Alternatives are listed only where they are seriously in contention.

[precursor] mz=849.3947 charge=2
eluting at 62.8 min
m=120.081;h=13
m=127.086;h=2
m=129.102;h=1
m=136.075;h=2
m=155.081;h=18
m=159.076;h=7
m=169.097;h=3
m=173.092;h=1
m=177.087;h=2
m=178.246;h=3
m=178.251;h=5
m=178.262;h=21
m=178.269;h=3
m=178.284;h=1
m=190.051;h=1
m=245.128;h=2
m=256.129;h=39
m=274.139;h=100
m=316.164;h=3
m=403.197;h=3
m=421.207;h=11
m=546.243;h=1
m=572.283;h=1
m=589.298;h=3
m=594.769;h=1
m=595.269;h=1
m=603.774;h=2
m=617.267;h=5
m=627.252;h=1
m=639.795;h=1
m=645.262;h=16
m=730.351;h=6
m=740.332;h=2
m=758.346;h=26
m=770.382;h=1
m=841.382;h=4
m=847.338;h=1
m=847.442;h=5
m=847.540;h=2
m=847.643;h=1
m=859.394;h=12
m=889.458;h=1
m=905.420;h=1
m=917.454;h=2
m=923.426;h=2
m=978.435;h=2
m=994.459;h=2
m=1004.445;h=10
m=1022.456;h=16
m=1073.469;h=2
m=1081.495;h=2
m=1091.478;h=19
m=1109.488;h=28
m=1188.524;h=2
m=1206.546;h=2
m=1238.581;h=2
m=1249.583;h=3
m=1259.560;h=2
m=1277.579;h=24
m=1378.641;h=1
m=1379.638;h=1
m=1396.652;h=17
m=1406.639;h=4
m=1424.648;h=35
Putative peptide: ADGTYHITYSPAFPGT
Chance of being right: 99%
Modified residues: none; Molecular formula: C78H108N18O25; Precursor mass error: +0.9 ppm; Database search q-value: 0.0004; Protein: Filamin-C (FLNC, Q14315); Taxon: Homo sapiens; Neutral mass: 1696.775 Da; Order taken from the database: A1-H6, G15-T16
Fragment assignments: imm. F 120.081; int. PG-CO 127.086; imm. Y 136.075; int. PG 155.081; a2 159.076; int. PA 169.097; y2 177.087; int. FP 245.128; y3-H2O 256.129; y3 274.139; int. PAF 316.164; y4-H2O 403.197; y4 421.207; b10-H2O++ 546.243; y6 589.298; b11-H2O++ 594.769; b11-H2O++ iso1 595.269; b11++ 603.774; a6 617.267; b6-H2O 627.252; b6 645.262; a7 730.351; b7-H2O 740.332; b7 758.346; b8-H2O 841.382; b8 859.394; a9 994.459; b9-H2O 1004.445; b9 1022.456; a10 1081.495; b10-H2O 1091.478; b10 1109.488; b11-H2O 1188.524; b11 1206.546; a12 1249.583; b12-H2O 1259.560; b12 1277.579; a13 1396.652; b13-H2O 1406.639; b13 1424.648

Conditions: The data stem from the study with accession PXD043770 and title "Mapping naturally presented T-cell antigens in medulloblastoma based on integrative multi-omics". Sample: Homo sapiens. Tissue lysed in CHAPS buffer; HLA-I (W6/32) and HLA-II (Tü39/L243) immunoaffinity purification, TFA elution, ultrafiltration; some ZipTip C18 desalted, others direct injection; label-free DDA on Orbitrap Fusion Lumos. No enzymatic digestion preceded the measurement of these peptides. Fragment spectra were generated by HCD and measured on Orbitrap Fusion Lumos.